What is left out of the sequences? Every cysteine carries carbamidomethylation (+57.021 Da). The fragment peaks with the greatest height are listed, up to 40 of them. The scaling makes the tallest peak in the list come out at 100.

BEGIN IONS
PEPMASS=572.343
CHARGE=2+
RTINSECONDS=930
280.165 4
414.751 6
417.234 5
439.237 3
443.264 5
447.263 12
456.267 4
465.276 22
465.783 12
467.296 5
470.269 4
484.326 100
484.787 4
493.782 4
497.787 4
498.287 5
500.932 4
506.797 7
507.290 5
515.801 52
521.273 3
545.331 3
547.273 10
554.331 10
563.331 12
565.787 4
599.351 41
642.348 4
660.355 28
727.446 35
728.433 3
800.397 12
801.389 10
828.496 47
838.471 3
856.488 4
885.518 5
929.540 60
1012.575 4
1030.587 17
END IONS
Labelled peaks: {"y4": 484.33, "y5 +D": 599.35, "y6 +K": 727.45, "y7 +T": 828.50, "y7^2+": 414.75, "y8 +T": 929.54, "y8^2+": 465.28, "y9 +T": 1030.59, "y9^2+": 515.80, "b4": 417.23, "b5 +K": 545.33, "b6 +D": 660.36, "b8 +PV": 856.49, "y4-NH3": 467.30, "y8-H2O^2+": 456.27, "y9-H2O": 1012.58, "y9-H2O^2+": 506.80, "y9-NH3^2+": 507.29, "b6-H2O": 642.35, "b8-H2O": 838.47, "precursor-H2O^2+": 563.33}
Top hit: ITTTKDPVIR
Confidence: about even, 50%
Could also be: ITTTKDPVLR, about even, 50%
Leucine and isoleucine cannot be told apart here.

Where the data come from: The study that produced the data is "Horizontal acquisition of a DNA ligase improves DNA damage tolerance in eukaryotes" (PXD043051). The sample originates from Adineta vaga. Sample conditions: material: whole animal soluble protein extract. Enzyme used for proteolysis: trypsin. The data come from timsTOF Pro.